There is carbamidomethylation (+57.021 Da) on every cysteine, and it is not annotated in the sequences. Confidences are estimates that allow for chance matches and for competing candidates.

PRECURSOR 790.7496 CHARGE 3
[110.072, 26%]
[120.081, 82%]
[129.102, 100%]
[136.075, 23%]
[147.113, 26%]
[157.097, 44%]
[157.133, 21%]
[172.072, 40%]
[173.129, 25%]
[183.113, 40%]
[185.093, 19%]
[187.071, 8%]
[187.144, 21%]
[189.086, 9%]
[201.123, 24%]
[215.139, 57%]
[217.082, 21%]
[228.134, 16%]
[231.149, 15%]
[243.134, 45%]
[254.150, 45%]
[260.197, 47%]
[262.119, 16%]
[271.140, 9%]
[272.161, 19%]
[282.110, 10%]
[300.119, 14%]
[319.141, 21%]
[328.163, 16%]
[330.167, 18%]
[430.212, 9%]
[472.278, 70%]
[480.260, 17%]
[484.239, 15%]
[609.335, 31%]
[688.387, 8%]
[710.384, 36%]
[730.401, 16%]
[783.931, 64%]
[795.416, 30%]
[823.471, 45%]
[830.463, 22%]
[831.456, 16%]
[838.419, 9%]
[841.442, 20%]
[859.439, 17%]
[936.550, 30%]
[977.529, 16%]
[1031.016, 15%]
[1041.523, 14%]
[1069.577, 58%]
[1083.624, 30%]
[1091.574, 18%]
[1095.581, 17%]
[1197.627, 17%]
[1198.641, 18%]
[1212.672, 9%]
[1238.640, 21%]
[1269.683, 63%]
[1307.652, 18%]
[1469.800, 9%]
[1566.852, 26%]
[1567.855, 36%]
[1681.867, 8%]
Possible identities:
1) GVNGFTLDPSLGEFILTHPDIK: 99%
Formula: C109H168N26O33
Calculated mass: 2369.2267 Da
Precursor mass error: +0.1 ppm
Share of listed intensity explained: 66%
Bonds covered: 16 of 21
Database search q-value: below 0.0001
Protein match: Fructose-1,6-bisphosphatase, cytosolic (LOC101262700, A0A3Q7JAE3)
Species: Solanum lycopersicum
Observed mass: 2369.227 Da
Fragment ions: 129.102 (a2); 120.081 (imm F); 472.278 (y4); 783.931 (y14²⁺); 1269.683 (y11); 215.139 (internal TL); 260.197 (y2); 823.471 (y7); 157.097 (b2); 183.113 (internal SL-H2O); 172.072 (internal NG); 1567.855 (y14 isotope); 710.384 (y6); 609.335 (y5); 936.550 (y8); 1083.624 (y9); 110.072 (imm H); 147.113 (y1); 1566.852 (y14); 173.129 (internal SL-CO); 201.123 (internal SL); 319.141 (internal NGF); 187.144 (internal TL-CO); 841.442 (y15²⁺); 185.093 (internal PS); 330.167 (internal TLD); 328.163 (b4); 484.239 (internal PSLGE); 300.119 (internal DPS); 282.110 (internal DPS-H2O); 1469.800 (y13); 1212.672 (y10); 271.140 (b3); 187.071 (internal GE); 1681.867 (y15)
Probably mixed in: EIVFNFAAVDVLDK (2+, m/z 790.42): 243.134 (b2); 688.387 (y6); 830.463 (y8); 977.529 (y9); 1091.574 (y10); 1238.640 (y11)

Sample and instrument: Sample species: Solanum lycopersicum. The peptides result from digestion with trypsin. Which instrument? Q Exactive.